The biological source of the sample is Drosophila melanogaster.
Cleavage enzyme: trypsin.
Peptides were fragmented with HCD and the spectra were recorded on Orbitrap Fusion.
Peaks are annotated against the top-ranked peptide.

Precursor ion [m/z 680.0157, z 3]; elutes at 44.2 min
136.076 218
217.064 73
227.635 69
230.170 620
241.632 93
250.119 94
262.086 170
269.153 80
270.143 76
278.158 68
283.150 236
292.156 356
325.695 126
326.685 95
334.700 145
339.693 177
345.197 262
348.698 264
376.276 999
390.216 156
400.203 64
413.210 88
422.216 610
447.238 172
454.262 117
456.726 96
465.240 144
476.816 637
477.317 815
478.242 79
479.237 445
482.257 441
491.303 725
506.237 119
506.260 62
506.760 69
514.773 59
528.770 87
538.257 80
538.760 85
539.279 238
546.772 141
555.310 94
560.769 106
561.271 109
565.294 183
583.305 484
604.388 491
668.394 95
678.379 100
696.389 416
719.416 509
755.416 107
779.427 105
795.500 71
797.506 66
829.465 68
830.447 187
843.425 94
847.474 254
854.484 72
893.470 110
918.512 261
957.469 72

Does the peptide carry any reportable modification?
Yes, list a TMT 6/10/11-plex tag on the N-terminus, oxidation on M5 and a TMT 6/10/11-plex tag on K13.

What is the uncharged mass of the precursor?
The expression (m/z − 1.00728) × 3 evaluates to 2037.025 Da.

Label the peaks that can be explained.
  136.076 immonium Y
  230.170 intact tag
  241.632 b2++
  262.086 internal M[+15.9949]N
  283.150 b3-H2O++
  292.156 b3++
  339.693 b4-H2O++
  345.197 b1
  348.698 b4++
  376.276 y1
  413.210 b5-H2O++
  422.216 b5++
  454.262 a2
  479.237 b6++
  482.257 b2
  491.303 y2
  555.310 a3
  560.769 b7++
  561.271 b7++ isotope
  565.294 b3-H2O
  583.305 b3
  604.388 y3
  668.394 a4
  678.379 b4-H2O
  696.389 b4
  719.416 y4
  779.427 b5-CH4SO
  829.465 y5-H2O
  830.447 y5-NH3
  843.425 b5
  847.474 y5
  893.470 b6-CH4SO
  918.512 y6
  957.469 b6

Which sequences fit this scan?
[+229.1629]-DHTLM[+15.9949]NYAQDIDK[+229.1629], probability 0.99

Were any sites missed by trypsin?
The peptide contains none.

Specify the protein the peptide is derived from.
Uncharacterized protein, isoform B (Dmel\CG6972, A0A126GV06), residues 127 to 139 (other genes whose proteins hold it: 1).

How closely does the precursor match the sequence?
Computed m/z 680.0154, giving +0.5 ppm error.

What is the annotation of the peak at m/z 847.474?
mz=847.474; ion=y5; description=the last 5 residues (QDIDK), charge 1+